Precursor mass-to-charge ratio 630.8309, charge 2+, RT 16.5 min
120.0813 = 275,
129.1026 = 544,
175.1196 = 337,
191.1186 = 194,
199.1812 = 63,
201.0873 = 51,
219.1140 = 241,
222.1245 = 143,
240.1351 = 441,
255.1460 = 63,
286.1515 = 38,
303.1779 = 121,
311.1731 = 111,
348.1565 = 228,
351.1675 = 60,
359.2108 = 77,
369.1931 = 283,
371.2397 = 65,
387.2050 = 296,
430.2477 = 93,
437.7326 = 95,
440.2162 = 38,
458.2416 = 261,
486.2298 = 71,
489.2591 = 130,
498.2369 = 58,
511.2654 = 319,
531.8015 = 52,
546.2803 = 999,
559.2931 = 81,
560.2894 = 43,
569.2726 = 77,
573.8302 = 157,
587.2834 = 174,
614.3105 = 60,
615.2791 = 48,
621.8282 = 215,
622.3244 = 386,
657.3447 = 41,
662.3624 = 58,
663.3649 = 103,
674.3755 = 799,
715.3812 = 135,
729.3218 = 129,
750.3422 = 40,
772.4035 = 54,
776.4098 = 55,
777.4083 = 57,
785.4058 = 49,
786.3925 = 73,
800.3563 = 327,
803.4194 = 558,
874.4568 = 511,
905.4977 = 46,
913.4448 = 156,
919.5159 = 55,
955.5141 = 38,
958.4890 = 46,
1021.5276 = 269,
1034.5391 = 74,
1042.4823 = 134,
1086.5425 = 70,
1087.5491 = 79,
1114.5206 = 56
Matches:
  [-17.0265]-QKFAEKGWQR [99%]
Calculated mass: 1259.6411 Da
Bond coverage: 8 of 9
Neutral mass: 1259.647 Da
Identified fragments: 120.0813 -> imm. F, 175.1196 -> y1, 191.1186 -> int. FA-CO, 201.0873 -> int. AE, 219.1140 -> int. FA, 222.1245 -> b2-H2O, 240.1351 -> b2, 286.1515 -> y2-NH3, 303.1779 -> y2, 348.1565 -> int. FAE, 359.2108 -> a3, 369.1931 -> b3-H2O, 387.2050 -> b3, 430.2477 -> a4, 437.7326 -> y7 2+, 458.2416 -> b4, 489.2591 -> y3, 511.2654 -> y8 2+, 546.2803 -> y4, 559.2931 -> a5, 569.2726 -> b5-H2O, 587.2834 -> b5, 621.8282 -> prec-H2O 2+, 657.3447 -> y5-NH3, 674.3755 -> y5, 715.3812 -> b6, 772.4035 -> b7, 785.4058 -> y6-H2O, 786.3925 -> y6-NH3, 803.4194 -> y6, 874.4568 -> y7, 958.4890 -> b8, 1021.5276 -> y8, 1086.5425 -> b9, 1087.5491 -> b9 isotope

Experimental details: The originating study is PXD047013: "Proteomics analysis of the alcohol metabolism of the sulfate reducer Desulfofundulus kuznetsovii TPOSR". Source organism: Desulfofundulus sp. TPOSR. Conditions of this sample: strain: TPOSR (DSM 110707); genome: GCF_011393055.1; material: cells; treatment: lactate (20 mM) as electron donor; time: mid-exponential phase. For digestion, trypsin was used. Data were collected with HCD fragmentation on Orbitrap Exploris 480.